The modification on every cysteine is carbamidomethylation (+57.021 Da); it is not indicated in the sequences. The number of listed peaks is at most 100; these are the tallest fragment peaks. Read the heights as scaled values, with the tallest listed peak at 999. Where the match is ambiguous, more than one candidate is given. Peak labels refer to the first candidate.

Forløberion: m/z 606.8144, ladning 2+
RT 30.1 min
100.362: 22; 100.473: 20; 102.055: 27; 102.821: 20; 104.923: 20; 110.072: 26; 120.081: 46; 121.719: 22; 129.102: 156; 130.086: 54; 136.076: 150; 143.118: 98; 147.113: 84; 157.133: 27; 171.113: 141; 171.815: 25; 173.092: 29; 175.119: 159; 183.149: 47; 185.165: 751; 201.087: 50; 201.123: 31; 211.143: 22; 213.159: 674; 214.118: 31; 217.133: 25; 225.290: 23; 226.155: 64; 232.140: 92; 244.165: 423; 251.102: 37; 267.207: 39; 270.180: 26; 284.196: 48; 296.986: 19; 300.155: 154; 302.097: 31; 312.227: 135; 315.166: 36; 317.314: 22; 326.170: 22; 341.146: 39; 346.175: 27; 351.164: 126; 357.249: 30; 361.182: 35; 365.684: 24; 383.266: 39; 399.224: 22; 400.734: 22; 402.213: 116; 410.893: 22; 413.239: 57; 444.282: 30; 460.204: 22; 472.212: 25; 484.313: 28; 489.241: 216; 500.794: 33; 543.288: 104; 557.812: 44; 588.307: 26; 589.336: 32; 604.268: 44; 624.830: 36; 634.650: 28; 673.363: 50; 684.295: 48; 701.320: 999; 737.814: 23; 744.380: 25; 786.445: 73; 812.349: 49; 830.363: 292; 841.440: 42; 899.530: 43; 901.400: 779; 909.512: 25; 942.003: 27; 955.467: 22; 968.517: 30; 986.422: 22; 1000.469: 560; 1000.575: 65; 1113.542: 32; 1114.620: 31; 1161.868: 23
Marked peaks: y1 at 175.12 | y2 at 232.14 | y3 at 361.18 | y4 at 489.24 | y5 at 604.27 | y6 at 701.32 | y6^2+ at 351.16 | y7 at 830.36 | y8 at 901.40 | y9 at 1000.47 | y10 at 1113.54 | b2 at 213.16 | b3 at 312.23 | b4 at 383.27 | y4-NH3 at 472.21 | y6-NH3 at 684.30 | y7-H2O at 812.35 | a2 at 185.17 | int. VA-CO at 143.12 | int. VA at 171.11 | int. AE-CO at 173.09 | int. AE at 201.09 | int. LVA at 284.20 | int. VAE at 300.16 | int. PDQ at 341.15 | int. LVAE at 413.24 | immonium E at 102.06
Top hit: VLVAEPDQEGR
Reliability: very high
Formula: C51H85N15O19
Theoretical neutral mass: 1211.6146 Da
Bond coverage: 10 of 10
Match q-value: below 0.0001
Measured neutral mass: 1211.614 Da

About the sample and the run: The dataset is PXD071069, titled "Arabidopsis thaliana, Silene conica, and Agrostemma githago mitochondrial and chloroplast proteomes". Experimental condition: organism: Arabidopsis thaliana; strain: Col-0; material: purified chloroplasts from rosette leaves; time: about 9 weeks after sowing; medium: potting mix, short day (10 h light); extract: PreOmics iST lysis, S-trap tryptic digest. Proteins were digested with trypsin. The instrument was Q Exactive HF, and the fragmentation method was HCD.